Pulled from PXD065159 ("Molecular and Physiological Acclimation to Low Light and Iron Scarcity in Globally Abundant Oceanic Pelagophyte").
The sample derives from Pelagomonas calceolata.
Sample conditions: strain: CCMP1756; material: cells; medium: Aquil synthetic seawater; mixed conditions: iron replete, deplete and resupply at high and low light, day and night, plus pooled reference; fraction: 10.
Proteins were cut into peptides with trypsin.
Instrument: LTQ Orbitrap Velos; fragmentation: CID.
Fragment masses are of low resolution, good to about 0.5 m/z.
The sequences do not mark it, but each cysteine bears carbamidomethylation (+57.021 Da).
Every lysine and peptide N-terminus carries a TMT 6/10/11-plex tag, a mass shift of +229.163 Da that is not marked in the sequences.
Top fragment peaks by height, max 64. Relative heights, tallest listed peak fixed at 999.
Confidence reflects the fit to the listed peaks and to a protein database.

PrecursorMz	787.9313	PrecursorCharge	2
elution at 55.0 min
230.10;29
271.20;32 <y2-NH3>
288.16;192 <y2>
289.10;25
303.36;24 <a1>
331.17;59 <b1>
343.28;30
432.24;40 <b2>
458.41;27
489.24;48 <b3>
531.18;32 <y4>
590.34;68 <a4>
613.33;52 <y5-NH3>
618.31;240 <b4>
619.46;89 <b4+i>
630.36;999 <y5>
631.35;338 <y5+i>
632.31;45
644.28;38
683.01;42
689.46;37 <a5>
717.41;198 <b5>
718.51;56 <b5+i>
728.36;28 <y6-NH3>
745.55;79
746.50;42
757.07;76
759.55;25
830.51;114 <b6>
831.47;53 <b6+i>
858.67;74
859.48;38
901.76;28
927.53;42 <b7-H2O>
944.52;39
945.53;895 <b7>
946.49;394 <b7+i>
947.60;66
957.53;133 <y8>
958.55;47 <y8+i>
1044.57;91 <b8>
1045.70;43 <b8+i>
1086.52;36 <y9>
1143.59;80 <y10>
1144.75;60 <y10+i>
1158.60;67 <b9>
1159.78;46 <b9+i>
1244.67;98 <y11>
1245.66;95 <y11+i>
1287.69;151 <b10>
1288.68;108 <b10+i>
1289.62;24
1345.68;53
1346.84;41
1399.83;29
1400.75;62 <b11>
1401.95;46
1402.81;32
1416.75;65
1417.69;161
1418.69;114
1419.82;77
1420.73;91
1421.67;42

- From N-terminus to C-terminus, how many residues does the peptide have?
  The peptide has 12 residues.

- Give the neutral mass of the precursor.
  The calculation (m/z − 1.00728) × 2 returns 1573.848 Da.

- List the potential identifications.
  TTGEVLDVNEIR
Estimated probability: 0.99

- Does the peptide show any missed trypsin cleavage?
  No missed sites.